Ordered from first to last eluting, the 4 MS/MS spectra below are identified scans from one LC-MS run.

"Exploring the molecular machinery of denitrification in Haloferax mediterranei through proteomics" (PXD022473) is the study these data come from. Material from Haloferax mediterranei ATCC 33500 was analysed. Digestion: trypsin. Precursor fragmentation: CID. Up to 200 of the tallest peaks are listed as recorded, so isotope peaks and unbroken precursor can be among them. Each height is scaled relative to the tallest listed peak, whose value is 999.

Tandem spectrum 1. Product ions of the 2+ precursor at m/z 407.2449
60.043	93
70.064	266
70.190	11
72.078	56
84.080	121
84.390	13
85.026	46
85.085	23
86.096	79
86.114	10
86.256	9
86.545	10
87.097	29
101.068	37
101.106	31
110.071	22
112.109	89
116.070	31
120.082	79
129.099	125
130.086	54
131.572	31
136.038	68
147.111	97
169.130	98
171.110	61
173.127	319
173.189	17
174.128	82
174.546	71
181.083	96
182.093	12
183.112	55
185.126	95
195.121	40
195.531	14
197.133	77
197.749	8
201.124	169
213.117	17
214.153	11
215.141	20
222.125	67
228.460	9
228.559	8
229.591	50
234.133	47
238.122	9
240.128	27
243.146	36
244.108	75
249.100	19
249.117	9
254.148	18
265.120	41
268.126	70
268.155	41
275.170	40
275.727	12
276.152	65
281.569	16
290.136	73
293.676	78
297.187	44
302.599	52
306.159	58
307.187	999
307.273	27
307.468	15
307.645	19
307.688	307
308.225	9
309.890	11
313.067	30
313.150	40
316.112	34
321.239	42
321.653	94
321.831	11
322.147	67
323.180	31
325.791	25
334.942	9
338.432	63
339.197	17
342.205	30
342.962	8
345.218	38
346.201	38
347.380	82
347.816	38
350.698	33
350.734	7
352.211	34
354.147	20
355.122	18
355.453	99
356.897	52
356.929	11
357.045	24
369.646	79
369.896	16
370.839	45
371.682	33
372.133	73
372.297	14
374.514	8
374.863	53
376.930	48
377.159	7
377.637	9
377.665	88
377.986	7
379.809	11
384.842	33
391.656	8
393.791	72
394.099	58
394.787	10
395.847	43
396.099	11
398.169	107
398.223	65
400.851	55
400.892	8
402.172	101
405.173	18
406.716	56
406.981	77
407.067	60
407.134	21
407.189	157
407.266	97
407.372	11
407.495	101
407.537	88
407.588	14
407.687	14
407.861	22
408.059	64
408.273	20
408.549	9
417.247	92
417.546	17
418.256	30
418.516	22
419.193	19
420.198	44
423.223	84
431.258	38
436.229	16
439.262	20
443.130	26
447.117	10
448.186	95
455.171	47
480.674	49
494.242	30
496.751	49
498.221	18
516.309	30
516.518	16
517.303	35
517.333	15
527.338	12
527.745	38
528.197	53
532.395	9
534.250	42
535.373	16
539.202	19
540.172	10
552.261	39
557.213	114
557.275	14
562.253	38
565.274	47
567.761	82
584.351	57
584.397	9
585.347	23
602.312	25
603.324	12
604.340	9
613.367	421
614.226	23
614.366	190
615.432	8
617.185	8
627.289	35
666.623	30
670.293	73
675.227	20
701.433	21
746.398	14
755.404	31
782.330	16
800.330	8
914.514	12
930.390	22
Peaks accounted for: 147.111 -> y1+, 275.170 -> y3+, 417.247 -> y5+, 516.309 -> y6+, 613.367 -> y7+, 307.187 -> y7++, 201.124 -> b2+, 130.086 -> y1-NH3+, 183.112 -> b2-H2O+, 173.127 -> a2+, 70.064 -> imm. P, 72.078 -> imm. V, 84.080 -> imm. K-NH3, 86.096 -> imm. L/I, 101.106 -> imm. K, 85.085 -> imm. K-NH3 M+1, 614.366 -> y7+ M+1
Proposed peptide: SLPVAAGAK (confidence 98%)

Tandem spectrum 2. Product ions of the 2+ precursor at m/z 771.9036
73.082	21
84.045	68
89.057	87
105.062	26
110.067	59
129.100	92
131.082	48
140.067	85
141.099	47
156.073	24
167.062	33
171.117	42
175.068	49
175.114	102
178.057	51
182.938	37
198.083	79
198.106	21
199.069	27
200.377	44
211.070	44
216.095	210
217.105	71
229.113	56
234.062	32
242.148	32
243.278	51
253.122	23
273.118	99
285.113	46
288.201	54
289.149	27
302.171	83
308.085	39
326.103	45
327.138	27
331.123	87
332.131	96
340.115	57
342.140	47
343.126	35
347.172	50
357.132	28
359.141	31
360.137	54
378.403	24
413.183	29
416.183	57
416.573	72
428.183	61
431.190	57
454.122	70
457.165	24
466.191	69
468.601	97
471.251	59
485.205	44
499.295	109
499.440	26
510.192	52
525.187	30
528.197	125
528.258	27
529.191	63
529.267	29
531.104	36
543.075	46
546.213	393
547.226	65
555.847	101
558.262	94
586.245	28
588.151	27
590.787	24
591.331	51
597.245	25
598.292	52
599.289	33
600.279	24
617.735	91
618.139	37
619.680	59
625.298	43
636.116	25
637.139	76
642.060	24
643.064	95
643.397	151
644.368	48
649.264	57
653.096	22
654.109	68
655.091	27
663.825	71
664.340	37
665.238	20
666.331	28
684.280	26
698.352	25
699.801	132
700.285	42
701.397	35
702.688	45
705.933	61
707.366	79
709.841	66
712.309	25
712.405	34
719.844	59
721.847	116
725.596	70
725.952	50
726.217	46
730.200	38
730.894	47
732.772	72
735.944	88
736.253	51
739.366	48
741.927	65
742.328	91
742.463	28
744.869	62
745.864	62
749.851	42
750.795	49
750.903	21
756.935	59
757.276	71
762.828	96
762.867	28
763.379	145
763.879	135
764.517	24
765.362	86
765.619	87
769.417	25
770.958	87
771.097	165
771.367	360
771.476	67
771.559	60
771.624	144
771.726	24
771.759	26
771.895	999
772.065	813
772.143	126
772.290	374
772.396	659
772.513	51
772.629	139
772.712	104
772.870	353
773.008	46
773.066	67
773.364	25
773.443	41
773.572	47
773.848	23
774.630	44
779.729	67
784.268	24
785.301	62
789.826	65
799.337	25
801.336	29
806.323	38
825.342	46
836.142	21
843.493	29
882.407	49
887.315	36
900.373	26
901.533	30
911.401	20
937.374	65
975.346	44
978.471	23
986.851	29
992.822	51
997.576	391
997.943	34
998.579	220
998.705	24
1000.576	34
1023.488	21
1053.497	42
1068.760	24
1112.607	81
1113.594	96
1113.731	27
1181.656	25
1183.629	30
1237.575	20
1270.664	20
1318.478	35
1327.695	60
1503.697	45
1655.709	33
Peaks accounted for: 288.201 -> y2+, 643.397 -> y5+, 742.463 -> y6+, 843.493 -> y7+, 997.576 -> y9+, 499.295 -> y9++, 1112.607 -> y10+, 1183.629 -> y11+, 1270.664 -> y12+, 1327.695 -> y13+, 664.340 -> y13++, 216.095 -> b2+, 273.118 -> b3+, 431.190 -> b5+, 546.213 -> b6+, 700.285 -> b8+, 801.336 -> b9+, 198.083 -> b2-H2O+, 199.069 -> b2-NH3+, 342.140 -> b4-H2O+, 343.126 -> b4-NH3+, 413.183 -> b5-H2O+, 528.197 -> b6-H2O+, 529.191 -> b6-NH3+, 882.407 -> b10-H2O+, 1237.575 -> b13-H2O+, 763.379 -> prec-NH3++, 771.895 -> prec++, 331.123 -> internal-GSAD, 84.045 -> imm. Q-NH3, 763.879 -> prec-NH3++ M+1, 998.579 -> y9+ M+1
Proposed peptide: SQGSADPGTVNQLLR (confidence 90%)

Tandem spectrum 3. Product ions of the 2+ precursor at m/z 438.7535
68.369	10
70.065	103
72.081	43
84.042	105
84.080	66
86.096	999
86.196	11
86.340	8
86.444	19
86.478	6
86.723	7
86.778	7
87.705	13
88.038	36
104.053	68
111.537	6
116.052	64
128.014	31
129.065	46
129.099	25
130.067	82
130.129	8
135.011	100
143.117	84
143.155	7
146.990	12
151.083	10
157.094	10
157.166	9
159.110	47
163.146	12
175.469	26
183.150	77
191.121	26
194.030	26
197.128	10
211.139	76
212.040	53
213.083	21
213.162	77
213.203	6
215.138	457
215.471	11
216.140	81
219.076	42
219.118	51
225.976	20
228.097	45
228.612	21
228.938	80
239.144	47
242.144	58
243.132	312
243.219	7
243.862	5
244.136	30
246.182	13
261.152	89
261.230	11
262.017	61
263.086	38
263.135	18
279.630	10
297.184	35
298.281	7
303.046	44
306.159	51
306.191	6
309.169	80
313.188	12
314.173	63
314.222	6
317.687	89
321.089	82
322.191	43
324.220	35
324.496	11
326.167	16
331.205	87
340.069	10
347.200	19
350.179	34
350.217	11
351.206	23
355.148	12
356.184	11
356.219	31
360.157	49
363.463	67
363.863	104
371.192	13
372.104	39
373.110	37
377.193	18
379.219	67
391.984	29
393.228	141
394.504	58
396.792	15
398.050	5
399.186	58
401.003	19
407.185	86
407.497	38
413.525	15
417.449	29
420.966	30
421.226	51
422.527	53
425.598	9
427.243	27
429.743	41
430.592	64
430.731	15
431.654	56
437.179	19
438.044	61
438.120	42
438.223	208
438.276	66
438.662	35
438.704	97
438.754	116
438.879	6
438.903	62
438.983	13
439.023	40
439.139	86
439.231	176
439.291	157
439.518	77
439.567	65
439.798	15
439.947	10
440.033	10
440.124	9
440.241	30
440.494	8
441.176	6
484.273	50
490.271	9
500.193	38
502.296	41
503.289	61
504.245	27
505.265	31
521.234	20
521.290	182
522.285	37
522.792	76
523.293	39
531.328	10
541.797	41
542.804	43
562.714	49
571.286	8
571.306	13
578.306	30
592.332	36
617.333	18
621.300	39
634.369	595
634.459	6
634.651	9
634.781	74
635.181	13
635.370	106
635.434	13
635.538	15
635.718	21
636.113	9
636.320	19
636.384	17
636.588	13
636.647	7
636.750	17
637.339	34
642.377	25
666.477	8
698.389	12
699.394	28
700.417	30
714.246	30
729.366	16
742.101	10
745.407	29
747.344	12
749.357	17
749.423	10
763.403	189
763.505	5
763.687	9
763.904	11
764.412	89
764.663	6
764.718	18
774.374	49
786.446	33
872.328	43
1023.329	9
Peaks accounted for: 322.191 -> y2+, 393.228 -> y3+, 521.290 -> y4+, 634.369 -> y5+, 317.687 -> y5++, 763.403 -> y6+, 243.132 -> b2+, 356.219 -> b3+, 484.273 -> b4+, 617.333 -> y5-NH3+, 309.169 -> y5-NH3++, 745.407 -> y6-H2O+, 215.138 -> a2+, 429.743 -> prec-H2O++, 438.754 -> prec++, 313.188 -> internal-LQA, 371.192 -> internal-ELQ, 86.096 -> imm. L/I, 216.140 -> a2+ M+1, 244.136 -> b2+ M+1
Proposed peptide: LELQAFR (confidence 95%)

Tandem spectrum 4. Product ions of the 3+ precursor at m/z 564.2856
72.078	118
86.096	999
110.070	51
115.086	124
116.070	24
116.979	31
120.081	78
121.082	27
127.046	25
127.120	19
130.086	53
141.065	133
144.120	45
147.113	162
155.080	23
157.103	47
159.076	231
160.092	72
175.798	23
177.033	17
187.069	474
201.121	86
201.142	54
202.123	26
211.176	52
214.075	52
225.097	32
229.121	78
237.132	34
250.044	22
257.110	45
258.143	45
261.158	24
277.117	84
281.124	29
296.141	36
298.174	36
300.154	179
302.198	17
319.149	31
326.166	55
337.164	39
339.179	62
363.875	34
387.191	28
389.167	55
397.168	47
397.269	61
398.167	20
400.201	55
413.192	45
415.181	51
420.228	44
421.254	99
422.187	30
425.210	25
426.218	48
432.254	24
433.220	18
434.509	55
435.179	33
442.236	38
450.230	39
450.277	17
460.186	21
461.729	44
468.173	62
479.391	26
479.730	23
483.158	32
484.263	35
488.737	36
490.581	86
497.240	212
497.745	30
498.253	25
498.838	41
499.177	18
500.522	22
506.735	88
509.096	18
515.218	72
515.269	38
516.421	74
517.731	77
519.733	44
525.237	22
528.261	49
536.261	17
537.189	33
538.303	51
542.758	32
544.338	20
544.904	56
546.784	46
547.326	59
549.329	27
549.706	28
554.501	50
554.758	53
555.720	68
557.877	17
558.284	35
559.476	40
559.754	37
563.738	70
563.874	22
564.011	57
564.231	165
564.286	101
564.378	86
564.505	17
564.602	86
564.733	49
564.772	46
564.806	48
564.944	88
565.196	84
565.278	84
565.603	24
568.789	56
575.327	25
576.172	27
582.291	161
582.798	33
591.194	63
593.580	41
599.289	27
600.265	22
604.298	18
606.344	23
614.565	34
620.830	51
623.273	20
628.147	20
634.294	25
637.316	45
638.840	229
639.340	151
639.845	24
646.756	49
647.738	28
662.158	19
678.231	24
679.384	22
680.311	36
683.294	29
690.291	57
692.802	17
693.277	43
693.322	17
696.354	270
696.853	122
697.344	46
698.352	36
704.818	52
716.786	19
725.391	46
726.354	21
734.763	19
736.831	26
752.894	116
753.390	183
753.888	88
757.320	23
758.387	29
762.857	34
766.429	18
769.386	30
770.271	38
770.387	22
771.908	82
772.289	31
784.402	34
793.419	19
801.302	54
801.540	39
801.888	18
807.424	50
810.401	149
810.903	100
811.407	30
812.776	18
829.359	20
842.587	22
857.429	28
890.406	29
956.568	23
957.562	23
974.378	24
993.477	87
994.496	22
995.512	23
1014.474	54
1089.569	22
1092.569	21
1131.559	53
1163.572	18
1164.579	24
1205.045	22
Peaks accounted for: 147.113 -> y1+, 769.386 -> y7+, 993.477 -> y9+, 497.240 -> y9++, 1163.572 -> y11+, 582.291 -> y11++, 638.840 -> y12++, 696.354 -> y13++, 752.894 -> y14++, 810.401 -> y15++, 187.069 -> b2+, 300.154 -> b3+, 415.181 -> b4+, 528.261 -> b5+, 599.289 -> b6+, 461.729 -> b9++, 1092.569 -> b11+, 546.784 -> b11++, 130.086 -> y1-NH3+, 450.230 -> y4-H2O+, 488.737 -> y9-NH3++, 801.888 -> y15-NH3++, 397.168 -> b4-H2O+, 159.076 -> a2+, 558.284 -> prec-H2O+++, 564.286 -> prec+++, 225.097 -> internal-HS, 237.132 -> internal-VH, 258.143 -> internal-SAV, 421.254 -> internal-IAVH, 72.078 -> imm. V, 86.096 -> imm. L/I, 110.070 -> imm. H, 120.081 -> imm. F, 497.745 -> y9++ M+1, 582.798 -> y11++ M+1, 639.340 -> y12++ M+1, 639.845 -> y12++ M+2, 696.853 -> y13++ M+1, 753.390 -> y14++ M+1, 753.888 -> y14++ M+2, 770.387 -> y7+ M+1, 810.903 -> y15++ M+1, 811.407 -> y15++ M+2, 1164.579 -> y11+ M+1
Proposed peptide: ADLDIAVHSAVMSSFK (confidence 99%)